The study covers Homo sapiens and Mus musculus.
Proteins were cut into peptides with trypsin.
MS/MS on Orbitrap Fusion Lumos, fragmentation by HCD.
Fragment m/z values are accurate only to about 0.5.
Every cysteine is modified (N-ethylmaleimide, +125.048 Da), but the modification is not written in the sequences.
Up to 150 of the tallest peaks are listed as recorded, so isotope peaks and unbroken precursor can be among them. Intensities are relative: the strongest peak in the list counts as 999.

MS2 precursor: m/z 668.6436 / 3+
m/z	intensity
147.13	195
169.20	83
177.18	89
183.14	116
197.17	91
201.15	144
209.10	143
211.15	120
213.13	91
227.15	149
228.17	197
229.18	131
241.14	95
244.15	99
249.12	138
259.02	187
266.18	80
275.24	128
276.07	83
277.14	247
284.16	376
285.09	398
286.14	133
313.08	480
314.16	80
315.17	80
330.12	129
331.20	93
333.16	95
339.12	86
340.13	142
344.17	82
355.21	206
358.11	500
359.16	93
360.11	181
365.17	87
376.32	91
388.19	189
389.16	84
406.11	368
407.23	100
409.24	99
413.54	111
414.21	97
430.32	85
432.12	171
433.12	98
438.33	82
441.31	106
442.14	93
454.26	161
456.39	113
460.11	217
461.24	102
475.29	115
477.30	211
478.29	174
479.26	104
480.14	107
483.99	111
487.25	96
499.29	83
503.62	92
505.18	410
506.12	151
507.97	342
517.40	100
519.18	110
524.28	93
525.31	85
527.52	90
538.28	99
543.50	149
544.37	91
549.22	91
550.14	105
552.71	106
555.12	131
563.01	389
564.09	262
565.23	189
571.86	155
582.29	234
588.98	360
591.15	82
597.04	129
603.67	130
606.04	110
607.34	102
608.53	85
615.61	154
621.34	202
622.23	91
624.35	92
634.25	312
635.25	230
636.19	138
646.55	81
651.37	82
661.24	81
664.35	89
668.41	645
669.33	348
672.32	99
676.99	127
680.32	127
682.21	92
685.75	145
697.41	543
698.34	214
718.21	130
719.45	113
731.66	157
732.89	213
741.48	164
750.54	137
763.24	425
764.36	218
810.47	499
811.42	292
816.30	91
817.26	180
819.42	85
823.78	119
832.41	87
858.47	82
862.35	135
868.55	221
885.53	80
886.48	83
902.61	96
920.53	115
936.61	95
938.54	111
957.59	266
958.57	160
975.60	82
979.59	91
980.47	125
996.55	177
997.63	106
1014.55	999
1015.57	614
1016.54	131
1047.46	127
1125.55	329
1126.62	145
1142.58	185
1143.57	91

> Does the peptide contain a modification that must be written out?
No modification to report.

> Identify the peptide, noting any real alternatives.
CEFEEVQGFLDQVAHK (99%)

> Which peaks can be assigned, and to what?
y9 1014.55, y9 13C 1015.57, y6 697.41, b2 358.11, y7 810.47, b5 763.24, b3 505.18, y2 284.16, b9-H2O++ 588.98, y9++ 507.97, b4 634.25, y7 13C 811.42, y8 957.59, y5 582.29, b5 13C 764.36, y6 13C 698.34, y3 355.21, y11++ 621.34, y1 147.13, y10 1142.58, y4 454.26, y8 13C 958.57, y10++ 571.86, b3 13C 506.12, b2-H2O 340.13, y13++ 750.54, b6 862.35, a2 330.12, b8 1047.46, b8++ 524.28, b2 13C 359.16, y10 13C 1143.57, y2-H2O 266.18

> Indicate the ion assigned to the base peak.
The signal at m/z 1014.55 corresponds to y9, namely the last 9 residues (GFLDQVAHK), charge 1+.

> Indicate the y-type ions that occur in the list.
y1, y2, y3, y4, y5, y6, y7, y8, y9, y10, y11 and y13.

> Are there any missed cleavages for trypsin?
It has none.

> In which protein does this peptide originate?
Large ribosomal subunit protein uL16m (MRPL16, Q9NX20, Homo sapiens), residues 167 to 182.